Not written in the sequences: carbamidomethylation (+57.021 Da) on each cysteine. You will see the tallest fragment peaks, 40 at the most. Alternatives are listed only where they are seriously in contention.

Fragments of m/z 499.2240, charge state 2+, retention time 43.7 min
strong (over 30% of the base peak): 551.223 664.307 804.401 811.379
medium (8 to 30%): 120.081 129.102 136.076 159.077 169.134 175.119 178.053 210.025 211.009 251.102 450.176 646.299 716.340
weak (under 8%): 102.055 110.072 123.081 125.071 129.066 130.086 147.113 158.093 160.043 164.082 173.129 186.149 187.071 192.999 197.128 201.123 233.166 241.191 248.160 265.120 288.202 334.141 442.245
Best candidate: DAFLTCDR, probability 99%
Modifications: only the fixed ones
Monoisotopic mass: 996.4335 Da
Source protein: PPM-type phosphatase domain-containing protein (CHLRE_04g212300v5, A0A2K3DTX8)
Residues whose order the peaks leave open: D1-A2, C6-D7
Interpreted peaks: {"imm F": 120.081, "y1-NH3+": 158.093, "a2+": 159.077, "y1+": 175.119, "b2+": 187.071, "b3+": 334.141, "y3+": 450.176, "y4+": 551.223, "y5-H2O+": 646.299, "y5+": 664.307, "y6+": 811.379}

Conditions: This sample is of Chlamydomonas reinhardtii origin. Lipid droplets were isolated from nitrogen-starved Chlamydomonas reinhardtii wild type and two abhd1 insertional knockout mutants. Label-free proteomics compares the LD protein composition between the mutants and wild type, with three replicates each. Recorded for this sample: material: isolated lipid droplets; treatment: nitrogen starvation; genotype: abhd1-1 knockout. Enzyme used for proteolysis: trypsin. Mass spectrometer used: Q Exactive HF.